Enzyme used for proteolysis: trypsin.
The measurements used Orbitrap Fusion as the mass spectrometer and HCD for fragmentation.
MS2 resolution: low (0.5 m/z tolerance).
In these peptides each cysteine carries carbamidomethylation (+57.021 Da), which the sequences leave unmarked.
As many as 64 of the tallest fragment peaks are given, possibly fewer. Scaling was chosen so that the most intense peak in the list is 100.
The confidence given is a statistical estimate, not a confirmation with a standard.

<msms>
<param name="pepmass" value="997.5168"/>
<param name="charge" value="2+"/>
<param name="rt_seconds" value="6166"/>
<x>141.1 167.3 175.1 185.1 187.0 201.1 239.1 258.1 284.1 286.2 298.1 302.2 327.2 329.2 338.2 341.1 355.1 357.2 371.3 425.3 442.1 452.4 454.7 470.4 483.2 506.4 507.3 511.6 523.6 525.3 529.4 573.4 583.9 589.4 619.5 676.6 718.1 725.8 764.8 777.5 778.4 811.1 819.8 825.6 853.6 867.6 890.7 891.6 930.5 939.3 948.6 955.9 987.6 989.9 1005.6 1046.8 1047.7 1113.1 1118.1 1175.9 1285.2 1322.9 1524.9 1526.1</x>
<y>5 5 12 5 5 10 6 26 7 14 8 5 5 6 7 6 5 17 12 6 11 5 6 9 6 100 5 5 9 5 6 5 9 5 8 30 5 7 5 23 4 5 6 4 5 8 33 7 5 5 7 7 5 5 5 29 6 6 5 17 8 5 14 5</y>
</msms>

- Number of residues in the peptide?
  Residue count: 19.

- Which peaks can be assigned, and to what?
  175.1 is y1 | 286.2 is b3 | 338.2 is y2 | 357.2 is b4 | 452.4 is b5-H2O | 470.4 is b5 | 506.4 is y4 | 507.3 is y4 iso1 | 529.4 is a6 | 619.5 is y5 | 676.6 is y6 | 777.5 is y7 | 778.4 is y7 iso1 | 819.8 is y15^2 | 890.7 is y8 | 891.6 is y8 iso1 | 930.5 is b9-H2O | 948.6 is b9 | 987.6 is b10-H2O | 1005.6 is b10 | 1046.8 is y10 | 1047.7 is y10 iso1 | 1175.9 is y11 | 1322.9 is y12 | 1524.9 is y14 | 1526.1 is y14 iso1

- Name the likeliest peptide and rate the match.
  VGEALSDFEGVLTGLPAYR - 0.99

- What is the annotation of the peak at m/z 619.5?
  Assignment for m/z 619.5: y5, i.e. the last 5 residues (LPAYR), charge 1+.